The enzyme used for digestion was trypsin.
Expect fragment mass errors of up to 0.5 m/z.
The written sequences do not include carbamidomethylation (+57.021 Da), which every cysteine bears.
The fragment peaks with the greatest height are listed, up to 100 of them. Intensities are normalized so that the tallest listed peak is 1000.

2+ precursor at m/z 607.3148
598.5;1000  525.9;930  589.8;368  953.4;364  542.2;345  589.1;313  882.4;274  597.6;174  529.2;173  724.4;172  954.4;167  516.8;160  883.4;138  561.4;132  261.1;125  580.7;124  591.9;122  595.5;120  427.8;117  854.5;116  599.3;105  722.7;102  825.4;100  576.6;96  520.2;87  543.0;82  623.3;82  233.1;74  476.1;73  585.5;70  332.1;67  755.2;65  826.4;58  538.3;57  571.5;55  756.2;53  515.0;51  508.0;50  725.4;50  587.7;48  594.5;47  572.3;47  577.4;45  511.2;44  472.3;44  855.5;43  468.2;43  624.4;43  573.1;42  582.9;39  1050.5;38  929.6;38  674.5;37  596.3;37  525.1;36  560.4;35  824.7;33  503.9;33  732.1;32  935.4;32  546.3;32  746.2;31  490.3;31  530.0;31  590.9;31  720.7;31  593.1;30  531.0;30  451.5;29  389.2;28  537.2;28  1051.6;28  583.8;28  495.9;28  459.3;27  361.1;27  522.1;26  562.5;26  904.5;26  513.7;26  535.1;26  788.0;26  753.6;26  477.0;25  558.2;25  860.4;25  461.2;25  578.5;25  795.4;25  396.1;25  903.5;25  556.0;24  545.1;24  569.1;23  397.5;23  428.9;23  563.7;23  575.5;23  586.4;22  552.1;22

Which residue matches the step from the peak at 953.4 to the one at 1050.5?
A gap of 97.1 fits proline (P), residue mass 97.1.

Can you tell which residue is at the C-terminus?
R (arginine).

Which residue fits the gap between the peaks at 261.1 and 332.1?
Taking the difference yields 71.0, in agreement with alanine (A), residue mass 71.0.

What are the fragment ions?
[(623.3, "y5"), (724.4, "y6"), (825.4, "y7"), (882.4, "y8"), (953.4, "y9"), (1050.5, "y10"), (525.9, "y10++"), (261.1, "b2"), (332.1, "b3"), (490.3, "b5"), (935.4, "y9-H2O"), (516.8, "y10-H2O++"), (472.3, "b5-H2O"), (233.1, "a2"), (361.1, "a4"), (598.5, "precursor-H2O++"), (624.4, "y5 M+1"), (725.4, "y6 M+1"), (826.4, "y7 M+1"), (883.4, "y8 M+1"), (954.4, "y9 M+1"), (1051.6, "y10 M+1")]

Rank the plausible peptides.
YPAGTTFSITR (prob. 99%)

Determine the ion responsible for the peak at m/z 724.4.
It is y6 at m/z 724.4: the last 6 residues (TFSITR), charge 1+.

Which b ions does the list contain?
b2, b3 and b5.